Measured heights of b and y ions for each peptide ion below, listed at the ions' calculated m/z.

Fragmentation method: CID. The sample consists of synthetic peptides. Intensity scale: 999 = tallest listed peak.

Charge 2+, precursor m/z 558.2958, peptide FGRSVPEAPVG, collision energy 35
272.160: 480 y3
343.198: 90 y4
361.198: 10 b3
422.719: 50 b8^2
448.230: 20 b4
471.246: 390 b9^2
472.240: 220 y5
484.762: 20 y10^2
520.780: 859 b10^2
547.299: 360 b5
569.293: 320 y6
644.352: 20 b6
773.394: 130 b7
844.431: 999 b8

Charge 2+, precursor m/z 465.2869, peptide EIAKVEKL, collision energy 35
260.197: 166 y2
335.692: 166 b6^2
399.740: 999 b7^2
400.766: 666 y7^2

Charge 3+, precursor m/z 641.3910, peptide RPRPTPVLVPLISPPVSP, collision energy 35
203.103: 46 y2
399.224: 15 y4
459.288: 15 b8^2
496.277: 154 y5
508.822: 184 b9^2
583.309: 77 y6
613.890: 31 b11^2
670.432: 400 b12^2
705.415: 92 b6
713.948: 692 b13^2
860.535: 922 b16^2
904.051: 999 b17^2
906.529: 61 y9

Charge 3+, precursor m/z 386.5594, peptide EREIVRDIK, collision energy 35
130.602: 40 y2^2
147.113: 20 y1
260.197: 190 y2
286.151: 20 b2
314.177: 10 b5^2
372.242: 10 y6^2
375.224: 70 y3
436.764: 10 y7^2
449.741: 999 b7^2
506.283: 599 b8^2
514.814: 150 y8^2